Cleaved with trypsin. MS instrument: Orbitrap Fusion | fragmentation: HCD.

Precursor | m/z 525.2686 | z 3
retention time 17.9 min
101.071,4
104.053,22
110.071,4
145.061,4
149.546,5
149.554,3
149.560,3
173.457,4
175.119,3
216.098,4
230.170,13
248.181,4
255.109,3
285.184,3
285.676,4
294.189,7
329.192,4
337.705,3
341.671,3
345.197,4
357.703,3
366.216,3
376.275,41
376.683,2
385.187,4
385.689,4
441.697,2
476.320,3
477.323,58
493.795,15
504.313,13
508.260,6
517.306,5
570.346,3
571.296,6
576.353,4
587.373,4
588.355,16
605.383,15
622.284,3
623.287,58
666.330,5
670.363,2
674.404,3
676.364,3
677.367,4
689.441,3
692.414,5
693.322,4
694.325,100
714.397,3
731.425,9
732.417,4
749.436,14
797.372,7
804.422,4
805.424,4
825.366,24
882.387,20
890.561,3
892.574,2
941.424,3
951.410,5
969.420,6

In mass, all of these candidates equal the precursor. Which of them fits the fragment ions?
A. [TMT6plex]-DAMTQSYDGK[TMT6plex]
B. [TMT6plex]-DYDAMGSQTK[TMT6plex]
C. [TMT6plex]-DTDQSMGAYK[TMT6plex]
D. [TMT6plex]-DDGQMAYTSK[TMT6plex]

B. b and y ions matched: 2 for A, 12 for B, 2 for C and 2 for D.

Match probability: 99%
Matched peaks:
* 694.325 = b4
* 477.323 = y2
* 623.287 = b3
* 376.275 = y1
* 825.366 = b5
* 104.053 = M immonium
* 882.387 = b6
* 588.355 = y3-17
* 605.383 = y3
* 749.436 = y5
* 230.170 = tag ion
* 731.425 = y5-18
* 294.189 = y3-18^2
* 797.372 = a5
* 508.260 = b2
* 969.420 = b7
* 692.414 = y4
* 951.410 = b7-18
* 666.330 = a4
* 101.071 = Q immonium
* 587.373 = y3-18
* 345.197 = b1
* 145.061 = internal GS
* 216.098 = internal SQ
* 674.404 = y4-18
* 941.424 = a7
* 366.216 = y5-18^2
* 337.705 = y4-18^2